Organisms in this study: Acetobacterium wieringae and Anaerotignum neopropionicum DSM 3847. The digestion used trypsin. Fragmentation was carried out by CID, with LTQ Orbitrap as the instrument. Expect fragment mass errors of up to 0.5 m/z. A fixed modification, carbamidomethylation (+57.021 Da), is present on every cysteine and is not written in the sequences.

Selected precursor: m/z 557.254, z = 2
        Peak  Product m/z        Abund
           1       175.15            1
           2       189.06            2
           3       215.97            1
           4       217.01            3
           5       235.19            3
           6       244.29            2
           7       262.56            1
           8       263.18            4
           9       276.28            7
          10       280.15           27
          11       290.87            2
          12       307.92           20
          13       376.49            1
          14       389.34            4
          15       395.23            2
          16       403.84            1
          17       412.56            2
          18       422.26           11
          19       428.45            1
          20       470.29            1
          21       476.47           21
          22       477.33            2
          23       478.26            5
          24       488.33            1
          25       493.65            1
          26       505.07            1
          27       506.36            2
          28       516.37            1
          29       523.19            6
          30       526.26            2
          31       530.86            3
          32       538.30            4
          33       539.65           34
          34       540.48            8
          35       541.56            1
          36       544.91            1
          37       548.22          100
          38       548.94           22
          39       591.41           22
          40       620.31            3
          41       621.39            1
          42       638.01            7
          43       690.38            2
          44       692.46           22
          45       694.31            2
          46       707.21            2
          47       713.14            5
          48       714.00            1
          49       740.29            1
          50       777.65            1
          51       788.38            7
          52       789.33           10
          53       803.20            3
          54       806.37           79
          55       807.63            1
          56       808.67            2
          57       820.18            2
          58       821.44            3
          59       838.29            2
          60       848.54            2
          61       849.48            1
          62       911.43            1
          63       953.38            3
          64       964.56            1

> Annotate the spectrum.
276.28: y2, 280.15: a2, 307.92: b2, 389.34: y3, 422.26: b3, 476.47: y4, 477.33: y4 iso1, 506.36: b4-NH3, 523.19: b4, 548.22: prec-H2O++, 591.41: y5, 620.31: b5-H2O, 621.39: b5-H2O iso1, 692.46: y6, 788.38: y7-H2O, 789.33: y7-NH3, 806.37: y7, 821.44: b7-NH3, 953.38: y8

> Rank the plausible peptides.
CFNTDSITR
ID confidence: 99%

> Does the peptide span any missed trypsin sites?
Zero missed sites.

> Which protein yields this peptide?
FMN-binding glutamate synthase family protein (FXB42_14360, A0A5D0WJH8, Acetobacterium wieringae), residues 489 to 497 (other genes whose proteins hold it: 2).

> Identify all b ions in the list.
b2, b3 and b4.

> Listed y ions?
y2, y3, y4, y5, y6, y7 and y8.